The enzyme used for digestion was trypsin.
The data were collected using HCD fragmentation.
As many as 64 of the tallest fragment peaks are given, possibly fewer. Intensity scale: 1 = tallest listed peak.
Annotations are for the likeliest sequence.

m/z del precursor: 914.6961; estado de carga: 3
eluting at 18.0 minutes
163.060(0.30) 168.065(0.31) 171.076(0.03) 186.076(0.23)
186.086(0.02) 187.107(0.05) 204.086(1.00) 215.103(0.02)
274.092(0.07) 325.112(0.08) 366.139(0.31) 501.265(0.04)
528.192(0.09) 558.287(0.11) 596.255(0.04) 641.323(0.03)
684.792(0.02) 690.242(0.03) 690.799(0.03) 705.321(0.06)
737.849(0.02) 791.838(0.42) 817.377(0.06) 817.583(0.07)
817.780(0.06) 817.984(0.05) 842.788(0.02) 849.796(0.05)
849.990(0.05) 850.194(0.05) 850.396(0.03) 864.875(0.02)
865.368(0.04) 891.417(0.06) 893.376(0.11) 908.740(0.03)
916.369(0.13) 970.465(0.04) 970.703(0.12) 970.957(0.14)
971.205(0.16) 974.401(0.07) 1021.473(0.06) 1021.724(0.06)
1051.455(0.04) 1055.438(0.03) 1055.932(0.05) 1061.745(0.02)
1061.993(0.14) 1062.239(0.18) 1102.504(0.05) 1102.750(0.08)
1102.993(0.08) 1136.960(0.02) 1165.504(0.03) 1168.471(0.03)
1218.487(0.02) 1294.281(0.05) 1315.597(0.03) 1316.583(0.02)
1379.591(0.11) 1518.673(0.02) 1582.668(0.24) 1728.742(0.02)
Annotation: y4 (501.265); y5 (558.287); y6 (705.321); y8 (891.417); y9 (1051.455); y10 (1165.504); b2 (215.103); y6-64 (641.323); a2 (187.107); HexNAc-2H2O (168.065); HexNAc-H2O (186.076); HexNAc (204.086); HexHexNAc (366.139); Hex2HexNAc (528.192); Y1^2 (791.838); Y1+Fuc^2 (864.875); Y2^2 (893.376); Y3^2 (974.401); Y4^2 (1055.438); Y0 (1379.591); Y1 (1582.668); Y1+Fuc (1728.742); Y4^2 M+1 (1055.932)
Match: DVNC(cam)SVM(ox)GPQEK carrying about 1362 Da of N-glycan of unsettled composition [0.90]